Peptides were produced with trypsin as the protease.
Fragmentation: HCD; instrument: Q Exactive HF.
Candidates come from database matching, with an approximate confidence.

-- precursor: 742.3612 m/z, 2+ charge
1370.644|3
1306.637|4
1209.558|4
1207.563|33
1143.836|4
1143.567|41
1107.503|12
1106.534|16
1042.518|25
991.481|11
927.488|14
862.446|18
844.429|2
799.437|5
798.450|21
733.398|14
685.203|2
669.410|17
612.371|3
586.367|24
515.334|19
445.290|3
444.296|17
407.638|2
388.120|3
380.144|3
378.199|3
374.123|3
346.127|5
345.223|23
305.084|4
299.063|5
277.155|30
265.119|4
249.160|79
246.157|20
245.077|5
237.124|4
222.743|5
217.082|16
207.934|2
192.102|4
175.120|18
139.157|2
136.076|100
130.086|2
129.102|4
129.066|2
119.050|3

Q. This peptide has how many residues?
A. The peptide has 13 residues.

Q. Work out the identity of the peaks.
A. 136.076 (imm Y), 175.120 (y1), 217.082 (int. TD), 237.124 (int. YT-CO), 245.077 (int. DE), 246.157 (y2), 249.160 (a2), 265.119 (int. YT), 277.155 (b2), 345.223 (y3), 346.127 (int. TDE), 374.123 (int. DEE), 378.199 (b3), 380.144 (int. YTD), 444.296 (y4), 515.334 (y5), 586.367 (y6), 669.410 (y7-CH4SO), 733.398 (y7), 798.450 (y8-CH4SO), 844.429 (y8-H2O), 862.446 (y8), 927.488 (y9-CH4SO), 991.481 (y9), 1042.518 (y10-CH4SO), 1106.534 (y10), 1143.567 (y11-CH4SO), 1207.563 (y11), 1306.637 (y12-CH4SO), 1370.644 (y12)

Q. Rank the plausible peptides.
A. IYTDEEM(+15.99)AAVVAR
Assignment confidence: secure

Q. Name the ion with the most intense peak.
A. The peak at m/z 136.076 belongs to imm Y, i.e. the immonium ion of tyrosine.